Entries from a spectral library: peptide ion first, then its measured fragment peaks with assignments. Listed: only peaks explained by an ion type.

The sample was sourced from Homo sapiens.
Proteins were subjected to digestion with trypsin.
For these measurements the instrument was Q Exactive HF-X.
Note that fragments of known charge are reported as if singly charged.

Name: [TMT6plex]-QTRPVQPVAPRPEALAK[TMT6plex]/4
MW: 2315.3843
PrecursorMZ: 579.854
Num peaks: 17
230.171 999 tag ion
358.230 153 b1
376.277 259 y1
447.314 338 y2
560.398 177 y3
598.353 341 b3-NH3
615.379 174 b3
631.436 182 y4
857.531 242 y6
939.559 225 b6
1107.688 145 a8
1110.686 149 y8
1135.683 349 b8
1206.720 508 b9
1377.845 770 y11
1459.873 224 b11
1702.025 208 y14
Estimated confidence: 99%

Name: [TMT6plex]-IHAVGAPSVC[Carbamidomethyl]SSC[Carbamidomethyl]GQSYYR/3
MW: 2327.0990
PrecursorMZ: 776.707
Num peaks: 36
110.071 46 imm. H
133.043 127 imm. C(cam)
136.076 46 imm. Y
157.098 103 int. VG
167.082 204 int. PS-H2O
175.119 147 y1
185.092 161 int. PS
230.171 154 tag ion
240.661 231 b2++
248.070 50 int. C[Carbamidomethyl]S
266.151 96 int. PSV-H2O
284.161 48 int. PSV
315.260 71 a1
321.156 52 y2-NH3
338.183 75 y2
343.255 166 b1
480.314 340 b2
501.246 46 y3
523.357 102 a3
551.352 600 b3
588.279 89 y4
622.425 204 a4
650.420 285 b4
707.442 999 b5
750.484 186 a6
773.360 158 y6
778.479 759 b6
933.391 118 y7
944.553 232 b8-H2O
962.564 96 b8
1020.422 155 y8
1107.455 251 y9
1267.484 298 y10
1366.553 60 y11
1453.585 72 y12
1550.638 70 y13
Estimated confidence: 99%

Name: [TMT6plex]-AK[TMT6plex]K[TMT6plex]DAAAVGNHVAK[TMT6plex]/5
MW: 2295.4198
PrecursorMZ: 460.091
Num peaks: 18
110.071 999 imm. H
230.171 195 tag ion
301.208 27 b1
376.276 228 y1
447.314 568 y2
546.382 125 y3
1130.752 229 b4
1201.790 65 b5
1244.833 75 a6
1272.827 233 b6
1315.870 158 a7
1343.864 465 b7
1414.938 76 a8
1442.933 191 b8
1499.954 419 b9
1586.003 105 a10
1613.997 397 b10
1734.032 42 b11-NH3
Estimated confidence: 99%

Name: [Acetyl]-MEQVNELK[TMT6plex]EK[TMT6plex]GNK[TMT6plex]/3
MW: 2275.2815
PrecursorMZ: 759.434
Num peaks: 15
101.071 89 imm. Q
102.055 116 imm. E
146.064 88 a1
174.059 153 b1
230.171 999 tag ion
376.277 239 y1
431.160 87 b3
547.341 83 y3
904.600 101 y4
1390.903 84 y6
1503.987 130 y7
1747.073 258 y9
1846.142 161 y10
1974.201 94 y11
2276.294 387 parent
Estimated confidence: 99%